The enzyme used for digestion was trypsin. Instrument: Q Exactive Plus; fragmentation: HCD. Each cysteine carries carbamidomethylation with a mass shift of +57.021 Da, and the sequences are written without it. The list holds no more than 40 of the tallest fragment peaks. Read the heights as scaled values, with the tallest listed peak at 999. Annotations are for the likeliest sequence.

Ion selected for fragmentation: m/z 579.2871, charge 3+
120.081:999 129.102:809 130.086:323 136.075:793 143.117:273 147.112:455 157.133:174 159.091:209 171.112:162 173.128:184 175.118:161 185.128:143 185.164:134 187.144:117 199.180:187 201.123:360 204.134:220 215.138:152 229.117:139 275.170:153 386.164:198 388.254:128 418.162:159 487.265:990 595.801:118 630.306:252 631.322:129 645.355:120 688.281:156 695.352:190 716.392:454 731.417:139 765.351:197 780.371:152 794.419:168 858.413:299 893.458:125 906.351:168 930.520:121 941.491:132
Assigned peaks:
mz,ion
129.10,y1-H2O
130.09,y1-NH3
136.08,imm Y
147.11,y1
159.09,imm W
487.27,y4
630.31,b6
765.35,y6
858.41,b8
Peptide matches:
* KSEEVGIN[+0.9840]LYDPGWK (0.80)